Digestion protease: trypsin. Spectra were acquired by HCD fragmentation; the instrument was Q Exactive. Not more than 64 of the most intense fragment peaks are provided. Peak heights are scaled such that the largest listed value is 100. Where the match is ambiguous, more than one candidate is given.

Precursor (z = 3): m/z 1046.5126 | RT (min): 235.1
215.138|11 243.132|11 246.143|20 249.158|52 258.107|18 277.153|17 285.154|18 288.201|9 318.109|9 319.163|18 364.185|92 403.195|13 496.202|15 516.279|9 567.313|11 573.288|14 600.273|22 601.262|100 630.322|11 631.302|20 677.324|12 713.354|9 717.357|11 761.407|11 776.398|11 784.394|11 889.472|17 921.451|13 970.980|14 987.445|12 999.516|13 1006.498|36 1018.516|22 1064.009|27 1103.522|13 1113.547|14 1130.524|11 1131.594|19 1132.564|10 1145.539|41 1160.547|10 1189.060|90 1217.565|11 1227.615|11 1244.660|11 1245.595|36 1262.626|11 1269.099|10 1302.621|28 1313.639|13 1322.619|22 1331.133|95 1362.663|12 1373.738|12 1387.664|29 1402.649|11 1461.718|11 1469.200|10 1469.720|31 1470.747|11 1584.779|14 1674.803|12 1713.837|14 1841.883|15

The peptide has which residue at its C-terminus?
Lysine, symbol K.

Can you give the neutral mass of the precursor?
Taking the proton mass 1.00728 off the m/z and then multiplying by 3 gives 3136.516 Da.

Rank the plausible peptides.
SIYIGNLSYDAVQEDLEEVFREYGTVK [99%]

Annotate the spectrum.
y23++ at 1331.133; b3 at 364.185; y20++ at 1189.060; int. IY-CO at 249.158; y19++ at 1145.539; y21++ at 1245.595; y17++ at 1006.498; y24++ at 1387.664; y22++ at 1302.621; y18++ at 1064.009; y23-NH3++ at 1322.619; b6-NH3 at 631.302; int. QE at 258.107; int. IGN at 285.154; int. IY at 277.153; y15 at 1841.883; y16++ at 970.980; y14 at 1713.837; y13 at 1584.779; y15++ at 921.451; y8 at 999.516; y5 at 567.313; int. LE at 243.132; y10 at 1227.615; b6-H2O at 630.322; int. LE-CO at 215.138; b7 at 761.407; y25++ at 1469.200; b5-H2O at 516.279

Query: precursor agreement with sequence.
That is an error of -2.6 ppm, since the calculated m/z is 1046.5153.

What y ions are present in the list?
y5, y8, y10, y13, y14, y15, y16, y17, y18, y19, y20, y21, y22, y23, y24 and y25.

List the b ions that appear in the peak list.
b3 and b7.